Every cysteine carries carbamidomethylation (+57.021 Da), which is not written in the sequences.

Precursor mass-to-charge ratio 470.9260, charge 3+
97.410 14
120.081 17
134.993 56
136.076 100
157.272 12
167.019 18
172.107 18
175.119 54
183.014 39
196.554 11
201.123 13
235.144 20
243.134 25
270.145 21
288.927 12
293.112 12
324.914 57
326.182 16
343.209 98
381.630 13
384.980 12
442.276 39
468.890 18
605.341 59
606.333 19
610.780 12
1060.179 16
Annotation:
ion	m/z
y1 +R	175.119
y3 +PA	343.209
y3^2	172.107
y4 +V	442.276
y5 +Y	605.341
b2 +LE	243.134
y3-17	326.182
int(SL)	201.123
int(EY)	293.112
immonium Y	136.076
First choice: LEYSSLLYVPAR
Posterior probability: 90%
Modified residues: none | Calculated monoisotopic mass: 1409.7555 Da | Share of listed intensity explained: 54% | Bond coverage: 5 of 11 | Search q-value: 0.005 | Measured neutral mass: 1409.756 Da | Stretches of unproven order: L1-E2, Y3-L7, P10-A11

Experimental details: The proteins underwent trypsin digestion. Measured on Q Exactive (HCD).